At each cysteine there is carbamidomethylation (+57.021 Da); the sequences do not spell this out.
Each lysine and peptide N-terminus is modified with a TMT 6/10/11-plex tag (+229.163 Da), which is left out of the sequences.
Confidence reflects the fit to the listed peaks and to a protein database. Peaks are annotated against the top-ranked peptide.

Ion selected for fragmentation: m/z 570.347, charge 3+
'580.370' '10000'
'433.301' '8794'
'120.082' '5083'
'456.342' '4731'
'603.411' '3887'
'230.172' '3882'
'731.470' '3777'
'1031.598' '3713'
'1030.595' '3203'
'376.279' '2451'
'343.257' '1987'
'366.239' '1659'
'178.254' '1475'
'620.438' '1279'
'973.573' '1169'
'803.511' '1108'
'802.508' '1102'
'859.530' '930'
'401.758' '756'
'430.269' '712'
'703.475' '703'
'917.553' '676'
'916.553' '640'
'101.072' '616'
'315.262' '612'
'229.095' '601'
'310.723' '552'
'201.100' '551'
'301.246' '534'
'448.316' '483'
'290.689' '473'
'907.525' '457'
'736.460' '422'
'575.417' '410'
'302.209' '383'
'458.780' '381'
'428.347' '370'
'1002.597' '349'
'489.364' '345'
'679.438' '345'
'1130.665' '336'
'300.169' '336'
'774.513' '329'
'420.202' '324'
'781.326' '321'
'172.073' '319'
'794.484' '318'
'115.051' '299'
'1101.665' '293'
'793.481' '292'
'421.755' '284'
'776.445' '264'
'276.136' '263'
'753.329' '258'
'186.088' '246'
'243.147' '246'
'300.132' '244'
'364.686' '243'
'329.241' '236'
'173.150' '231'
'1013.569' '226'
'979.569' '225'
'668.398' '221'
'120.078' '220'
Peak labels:
ion	m/z
immonium Q	101.072
GG internal	115.051
immonium F	120.082
GGG internal	172.073
AGG internal	186.088
GGGG internal	229.095
tag ion	230.172
FQ internal	276.136
y_3^2	290.689
a_1	315.262
b_1	343.257
y_1	376.279
a_2	428.347
y_2	433.301
b_2	456.342
a_3	575.417
y_3	580.370
b_3	603.411
y_4	679.438
a_4	703.475
b_4	731.470
y_5	736.460
a_5	774.513
y_6	793.481
b_5	802.508
b_5 isotope	803.511
b_6	859.530
y_8	907.525
b_7	916.553
b_7 isotope	917.553
b_8	973.573
a_9	1002.597
b_9-NH3	1013.569
b_9	1030.595
b_9 isotope	1031.598
Candidates, best first:
1) LLFQAGGGGVFGK (99%)
Molecular formula: C75[13C]8H131N17[15N]2O19
Bonds covered: 12 of 12
Source protein: TIGR00375 family protein (Dhaf_3463, B8FQ20)
Species: Desulfitobacterium hafniense
Precursor neutral mass: 1708.019 Da

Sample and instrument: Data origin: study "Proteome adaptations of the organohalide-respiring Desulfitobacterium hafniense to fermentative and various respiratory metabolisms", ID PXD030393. The sample comes from Desulfitobacterium hafniense DCB-2. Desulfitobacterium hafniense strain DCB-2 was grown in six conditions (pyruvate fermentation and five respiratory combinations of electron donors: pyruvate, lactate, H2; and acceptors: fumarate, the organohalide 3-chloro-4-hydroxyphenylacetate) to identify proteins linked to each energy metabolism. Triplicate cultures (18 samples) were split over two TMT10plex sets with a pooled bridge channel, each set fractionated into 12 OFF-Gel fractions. Sample details: strain: DCB-2; material: cells; extract: OFF-Gel peptide fraction; fraction: 12. The enzyme used for digestion was trypsin. The measurements used Orbitrap Fusion Lumos as the mass spectrometer and HCD for fragmentation.